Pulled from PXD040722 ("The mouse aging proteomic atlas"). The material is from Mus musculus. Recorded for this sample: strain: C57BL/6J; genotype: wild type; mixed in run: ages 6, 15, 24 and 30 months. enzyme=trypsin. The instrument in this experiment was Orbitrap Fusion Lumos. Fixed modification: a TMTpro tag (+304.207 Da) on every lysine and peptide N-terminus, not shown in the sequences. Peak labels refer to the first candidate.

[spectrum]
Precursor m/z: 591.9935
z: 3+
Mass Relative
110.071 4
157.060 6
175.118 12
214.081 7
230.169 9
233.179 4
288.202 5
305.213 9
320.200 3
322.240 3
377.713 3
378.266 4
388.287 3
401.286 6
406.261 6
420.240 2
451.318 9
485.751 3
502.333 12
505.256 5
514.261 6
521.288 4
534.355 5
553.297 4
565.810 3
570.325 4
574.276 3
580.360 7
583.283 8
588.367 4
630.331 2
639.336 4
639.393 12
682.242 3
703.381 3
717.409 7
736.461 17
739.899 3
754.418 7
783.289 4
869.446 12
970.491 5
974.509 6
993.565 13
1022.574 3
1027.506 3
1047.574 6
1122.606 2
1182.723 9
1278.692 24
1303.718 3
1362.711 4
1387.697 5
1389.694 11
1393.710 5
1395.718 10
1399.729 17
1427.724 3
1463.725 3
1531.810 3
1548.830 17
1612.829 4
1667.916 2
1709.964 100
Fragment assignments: 305.213 tag ion, 378.266 a1, 406.261 b1, 451.318 y1, 553.297 b2, 580.360 y2, 588.367 b3-CH4SO, 717.409 b4-CH4SO, 736.461 y3, 974.509 b7-CH4SO, 993.565 y6, 1122.606 y7
What it could be:
* TM(+15.99)VEAADREK (prob. 90%)
Elemental formula: C62[13C]14H130N16[15N]4O25S
Mass error: -0.1 ppm
Intensity explained: 18%
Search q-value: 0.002
Protein match: CAP-Gly domain-containing linker protein 1 (Clip1, Q922J3)
Protein positions: 414-423
Neutral mass: 1772.959 Da